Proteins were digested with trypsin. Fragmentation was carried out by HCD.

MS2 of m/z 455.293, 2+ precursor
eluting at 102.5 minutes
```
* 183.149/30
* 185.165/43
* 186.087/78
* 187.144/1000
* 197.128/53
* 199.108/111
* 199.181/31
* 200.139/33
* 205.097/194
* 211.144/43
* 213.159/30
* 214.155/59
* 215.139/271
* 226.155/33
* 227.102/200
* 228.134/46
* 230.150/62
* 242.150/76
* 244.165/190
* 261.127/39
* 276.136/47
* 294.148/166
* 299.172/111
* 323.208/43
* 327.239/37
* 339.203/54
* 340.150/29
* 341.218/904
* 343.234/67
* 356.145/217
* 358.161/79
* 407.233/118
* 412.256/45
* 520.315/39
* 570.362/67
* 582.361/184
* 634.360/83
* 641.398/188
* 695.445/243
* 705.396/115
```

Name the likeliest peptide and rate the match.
{"TLLGALPPK": "98%"}

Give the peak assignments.
244.165 (y2), 341.218 (y3), 582.361 (y6), 695.445 (y7), 215.139 (b2), 226.155 (y2-H2O), 323.208 (y3-H2O), 197.128 (b2-H2O), 187.144 (a2), 183.149 (int(LP-CO)), 211.144 (int(LP)), 242.150 (int(LGA)), 339.203 (int(GALP))
Probable second peptide in the scan: GFANILM[Oxidation]K, 2+, precursor 455.25. Ions: 205.097 (b2), 276.136 (b3), 294.148 (y2), 407.233 (y3), 520.315 (y4), 634.360 (y5), 705.396 (y6)